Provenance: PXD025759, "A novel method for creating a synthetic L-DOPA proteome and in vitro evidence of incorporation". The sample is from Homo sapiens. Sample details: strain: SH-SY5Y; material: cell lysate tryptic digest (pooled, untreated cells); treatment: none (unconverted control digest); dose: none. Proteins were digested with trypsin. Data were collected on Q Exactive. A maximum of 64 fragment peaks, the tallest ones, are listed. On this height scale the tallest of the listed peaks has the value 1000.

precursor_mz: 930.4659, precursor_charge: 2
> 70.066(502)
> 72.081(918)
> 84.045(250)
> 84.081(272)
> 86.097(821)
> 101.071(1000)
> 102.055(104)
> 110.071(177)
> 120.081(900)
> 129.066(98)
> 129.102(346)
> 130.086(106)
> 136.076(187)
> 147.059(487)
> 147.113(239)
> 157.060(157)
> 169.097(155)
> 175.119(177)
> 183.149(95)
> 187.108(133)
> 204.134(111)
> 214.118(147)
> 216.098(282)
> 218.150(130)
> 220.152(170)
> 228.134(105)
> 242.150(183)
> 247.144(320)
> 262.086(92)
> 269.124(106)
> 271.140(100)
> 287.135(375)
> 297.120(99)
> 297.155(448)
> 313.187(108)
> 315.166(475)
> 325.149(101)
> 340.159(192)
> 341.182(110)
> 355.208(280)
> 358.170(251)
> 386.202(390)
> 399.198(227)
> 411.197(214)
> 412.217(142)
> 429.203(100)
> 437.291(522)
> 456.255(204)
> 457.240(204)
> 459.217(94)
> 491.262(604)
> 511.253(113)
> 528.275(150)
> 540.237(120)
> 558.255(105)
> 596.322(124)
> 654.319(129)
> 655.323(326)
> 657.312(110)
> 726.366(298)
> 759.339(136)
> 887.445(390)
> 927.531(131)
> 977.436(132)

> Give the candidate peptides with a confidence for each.
VSQAAAELLAFC(pam)ETHAK
Est. probability: 0.99

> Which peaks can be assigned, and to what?
immonium Q 101.07, immonium V 72.08, immonium F 120.08, immonium L/I 86.10, b3 315.17, b3-H2O 297.16, b4 386.20, SQA internal 287.14, y1-H2O 129.10, y3 355.21, immonium K-NH3 84.08, SQAA internal 358.17, immonium E-H2O 84.05, y1 147.11, y4 456.26, b5 457.24, immonium H 110.07, b2-H2O 169.10, b6 528.28, AAA internal 214.12, y6 759.34, b2 187.11, y8 977.44, y2 218.15, b6-NH3 511.25, b7 657.31, SQA-H2O internal 269.12, y1-NH3 130.09, immonium E 102.06, QAA internal 271.14

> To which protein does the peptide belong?
Guanine nucleotide-binding protein G(I)/G(S)/G(O) subunit gamma-8 (GNG8, Q9UK08), residues 29 to 45.

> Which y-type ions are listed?
y1, y2, y3, y4, y6 and y8.